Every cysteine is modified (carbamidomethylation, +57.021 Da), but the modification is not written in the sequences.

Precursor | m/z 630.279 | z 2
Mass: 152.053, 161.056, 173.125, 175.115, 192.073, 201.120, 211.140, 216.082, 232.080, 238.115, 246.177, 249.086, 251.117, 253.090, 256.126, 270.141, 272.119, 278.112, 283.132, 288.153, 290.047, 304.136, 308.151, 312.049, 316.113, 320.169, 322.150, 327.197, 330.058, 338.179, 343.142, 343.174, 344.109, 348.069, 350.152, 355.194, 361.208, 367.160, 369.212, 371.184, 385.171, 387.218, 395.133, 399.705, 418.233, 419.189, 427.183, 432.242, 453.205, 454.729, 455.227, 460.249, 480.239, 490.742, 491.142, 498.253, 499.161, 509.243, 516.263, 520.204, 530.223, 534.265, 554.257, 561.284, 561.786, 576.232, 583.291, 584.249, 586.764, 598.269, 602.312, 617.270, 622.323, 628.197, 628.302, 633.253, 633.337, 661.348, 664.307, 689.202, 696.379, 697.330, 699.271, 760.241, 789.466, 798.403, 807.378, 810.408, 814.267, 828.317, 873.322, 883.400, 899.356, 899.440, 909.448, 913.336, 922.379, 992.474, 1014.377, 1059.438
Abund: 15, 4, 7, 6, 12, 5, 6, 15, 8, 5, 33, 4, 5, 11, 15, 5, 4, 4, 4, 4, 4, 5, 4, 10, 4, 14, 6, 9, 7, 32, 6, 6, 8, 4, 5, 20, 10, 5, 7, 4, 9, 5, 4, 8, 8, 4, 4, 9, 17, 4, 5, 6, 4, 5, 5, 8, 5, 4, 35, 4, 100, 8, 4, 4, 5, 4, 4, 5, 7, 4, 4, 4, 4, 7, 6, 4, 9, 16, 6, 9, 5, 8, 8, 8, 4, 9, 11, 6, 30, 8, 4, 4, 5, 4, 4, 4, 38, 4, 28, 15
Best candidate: SLHDMDEADVK
Assignment confidence: 99%
Mods: none | Calculated mass: 1258.5500 Da | Intensity explained: 39% | Bond coverage: 9 of 10 | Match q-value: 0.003 | Protein: Phage particle protein (gp47, A9J7E3) | Residues: 31-41 | Precursor neutral mass: 1258.543 Da | Residues the ladder does not order: V10-K11
Identified fragments:
173.125 → a2
201.120 → b2
246.177 → y2
316.113 → internal DEA
320.169 → b3-H2O
338.179 → b3
361.208 → y3
432.242 → y4
453.205 → b4
491.142 → internal DMDE
499.161 → internal HDMD
530.223 → y9++
561.284 → y5
584.249 → b5
586.764 → y10++
699.271 → b6
828.317 → b7
899.356 → b8
922.379 → y8
1014.377 → b9
1059.438 → y9

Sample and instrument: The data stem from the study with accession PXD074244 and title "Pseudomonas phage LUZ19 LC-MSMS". Species of origin: Pseudomonas phage LUZ19. The protease here was trypsin. Acquisition was done on impact II.